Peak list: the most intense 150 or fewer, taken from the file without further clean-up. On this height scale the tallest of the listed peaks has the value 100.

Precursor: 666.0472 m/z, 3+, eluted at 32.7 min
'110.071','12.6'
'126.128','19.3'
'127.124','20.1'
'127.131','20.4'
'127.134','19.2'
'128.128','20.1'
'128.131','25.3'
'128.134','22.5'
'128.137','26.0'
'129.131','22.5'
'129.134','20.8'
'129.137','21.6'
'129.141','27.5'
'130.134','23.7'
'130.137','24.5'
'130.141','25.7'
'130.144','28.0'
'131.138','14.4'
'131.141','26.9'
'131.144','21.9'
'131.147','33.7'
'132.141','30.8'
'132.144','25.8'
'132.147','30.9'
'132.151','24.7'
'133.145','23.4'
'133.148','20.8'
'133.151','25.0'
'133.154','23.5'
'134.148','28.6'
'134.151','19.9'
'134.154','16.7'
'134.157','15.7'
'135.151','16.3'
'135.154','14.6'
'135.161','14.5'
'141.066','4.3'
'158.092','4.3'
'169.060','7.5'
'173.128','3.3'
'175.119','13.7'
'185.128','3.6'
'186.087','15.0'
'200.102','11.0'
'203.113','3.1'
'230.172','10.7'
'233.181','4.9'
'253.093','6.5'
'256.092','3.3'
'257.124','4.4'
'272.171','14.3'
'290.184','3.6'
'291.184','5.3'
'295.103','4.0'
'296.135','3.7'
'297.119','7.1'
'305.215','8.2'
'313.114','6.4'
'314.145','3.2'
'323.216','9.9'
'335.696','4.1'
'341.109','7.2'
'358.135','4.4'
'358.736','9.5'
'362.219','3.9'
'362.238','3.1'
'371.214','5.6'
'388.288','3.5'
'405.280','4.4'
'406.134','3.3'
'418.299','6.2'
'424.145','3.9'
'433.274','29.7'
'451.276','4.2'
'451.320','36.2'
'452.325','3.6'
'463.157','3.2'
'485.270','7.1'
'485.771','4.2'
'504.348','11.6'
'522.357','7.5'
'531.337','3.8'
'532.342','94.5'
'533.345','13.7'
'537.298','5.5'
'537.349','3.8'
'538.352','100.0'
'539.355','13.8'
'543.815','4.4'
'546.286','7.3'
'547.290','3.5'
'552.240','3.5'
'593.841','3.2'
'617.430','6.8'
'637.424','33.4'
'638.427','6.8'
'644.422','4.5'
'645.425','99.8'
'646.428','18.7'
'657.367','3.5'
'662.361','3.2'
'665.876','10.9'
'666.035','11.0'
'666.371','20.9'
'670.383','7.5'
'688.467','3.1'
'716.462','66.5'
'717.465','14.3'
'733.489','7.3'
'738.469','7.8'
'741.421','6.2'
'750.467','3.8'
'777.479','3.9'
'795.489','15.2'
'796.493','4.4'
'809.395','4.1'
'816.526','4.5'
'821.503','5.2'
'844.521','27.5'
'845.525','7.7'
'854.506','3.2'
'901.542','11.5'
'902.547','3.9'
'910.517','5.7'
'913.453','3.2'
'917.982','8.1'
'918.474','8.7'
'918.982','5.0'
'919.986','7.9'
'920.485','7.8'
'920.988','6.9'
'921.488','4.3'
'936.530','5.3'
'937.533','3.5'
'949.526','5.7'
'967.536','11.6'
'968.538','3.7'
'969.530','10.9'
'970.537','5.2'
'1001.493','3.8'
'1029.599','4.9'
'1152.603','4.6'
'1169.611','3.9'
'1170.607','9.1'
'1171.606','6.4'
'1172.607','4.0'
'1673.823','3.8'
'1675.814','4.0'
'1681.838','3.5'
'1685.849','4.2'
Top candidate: [+304.2071]-GAVLAQGQGDGTVSK[+304.2071], 99%
PTMs: a TMTpro tag on the N-terminus and a TMTpro tag on K15 | Elemental formula: C73[13C]14H148N20[15N]4O28 | Monoisotopic mass: 1995.1246 Da | Protein match: DNA-binding protein RFX5 (RFX5, P48382) | Protein positions: 527-541
Peak labels:
- 451.32: y1
- 538.35: y2
- 637.42: y3
- 738.47: y4
- 795.49: y5
- 910.52: y6
- 967.54: y7
- 362.24: b1
- 433.27: b2
- 532.34: b3
- 645.43: b4
- 716.46: b5
- 844.52: b6
- 901.54: b7
- 1029.60: b8
- 777.48: y5-H2O
- 949.53: y7-H2O
- 405.28: a2
- 504.35: a3
- 617.43: a4
- 688.47: a5
- 816.53: a6
- 158.09: internal QG-CO
- 185.13: internal LA
- 186.09: internal QG
- 200.10: internal AQ
- 257.12: internal AQG
- 314.15: internal QGQ
- 358.14: internal GQGD
- 305.22: tag ion
- 126.13: reporter ion
- 127.12: reporter ion
- 127.13: reporter ion
- 127.13: reporter ion
- 128.13: reporter ion
- 128.13: reporter ion
- 128.13: reporter ion
- 128.14: reporter ion
- 129.13: reporter ion
- 129.13: reporter ion
- 129.14: reporter ion
- 129.14: reporter ion
- 130.13: reporter ion
- 130.14: reporter ion
- 130.14: reporter ion
- 130.14: reporter ion
- 131.14: reporter ion
- 131.14: reporter ion
- 131.14: reporter ion
- 131.15: reporter ion
- 132.14: reporter ion
- 132.14: reporter ion
- 132.15: reporter ion
- 132.15: reporter ion
- 133.15: reporter ion
- 133.15: reporter ion
- 133.15: reporter ion
- 133.15: reporter ion
- 134.15: reporter ion
- 134.15: reporter ion
- 134.15: reporter ion
- 134.16: reporter ion
- 135.15: reporter ion
- 135.15: reporter ion
- 135.16: reporter ion
- 452.33: y1 iso1
- 533.35: b3 iso1
- 539.36: y2 iso1
- 638.43: y3 iso1
- 646.43: b4 iso1
- 717.47: b5 iso1
- 796.49: y5 iso1
- 845.53: b6 iso1
- 902.55: b7 iso1
- 968.54: y7 iso1

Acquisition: The sample comes from Homo sapiens. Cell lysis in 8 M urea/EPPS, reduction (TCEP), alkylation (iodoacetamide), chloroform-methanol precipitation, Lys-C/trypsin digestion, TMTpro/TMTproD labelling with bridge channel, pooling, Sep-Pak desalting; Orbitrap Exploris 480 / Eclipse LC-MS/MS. Experimental condition: material: cells. Enzyme used for proteolysis: trypsin. The data were collected using HCD fragmentation.